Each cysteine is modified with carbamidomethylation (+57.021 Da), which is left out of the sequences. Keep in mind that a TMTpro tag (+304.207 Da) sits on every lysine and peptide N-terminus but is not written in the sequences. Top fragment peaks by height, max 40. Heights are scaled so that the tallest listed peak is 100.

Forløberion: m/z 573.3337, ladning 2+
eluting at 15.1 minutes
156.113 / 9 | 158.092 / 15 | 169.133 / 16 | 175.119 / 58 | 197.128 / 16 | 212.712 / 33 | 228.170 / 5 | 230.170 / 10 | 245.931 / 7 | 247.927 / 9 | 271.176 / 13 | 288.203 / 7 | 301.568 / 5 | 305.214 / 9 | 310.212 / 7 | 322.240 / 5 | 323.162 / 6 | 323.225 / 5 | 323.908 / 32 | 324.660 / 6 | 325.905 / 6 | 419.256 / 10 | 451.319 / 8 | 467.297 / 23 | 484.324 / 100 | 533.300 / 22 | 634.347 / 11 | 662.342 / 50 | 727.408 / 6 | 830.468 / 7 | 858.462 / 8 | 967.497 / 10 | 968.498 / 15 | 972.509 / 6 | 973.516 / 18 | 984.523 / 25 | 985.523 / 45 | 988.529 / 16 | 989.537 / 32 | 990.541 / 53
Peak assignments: 158.092 = y1-NH3, 169.133 = internal PV-CO, 175.119 = y1, 197.128 = internal PV, 271.176 = y2-NH3, 288.203 = y2, 305.214 = intact tag, 310.212 = internal PVL, 419.256 = b1, 467.297 = y4-NH3, 484.324 = y4, 533.300 = b2, 634.347 = a3, 662.342 = b3, 727.408 = y6, 830.468 = a5, 858.462 = b5
Peptide call: NNEPVLR, 95%
PTMs: only the fixed ones
Error: +0.3 ppm
Organism: Rattus norvegicus
Stretches of unproven order: P4-V5

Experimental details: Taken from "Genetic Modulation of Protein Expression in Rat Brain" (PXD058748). The sample analysed here came from Rattus norvegicus. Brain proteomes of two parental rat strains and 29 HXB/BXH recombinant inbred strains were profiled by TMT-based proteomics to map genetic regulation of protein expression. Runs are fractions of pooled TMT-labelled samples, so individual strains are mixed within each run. Experimental condition: material: whole brain. Digest: trypsin. MS/MS on Orbitrap Fusion, fragmentation by HCD.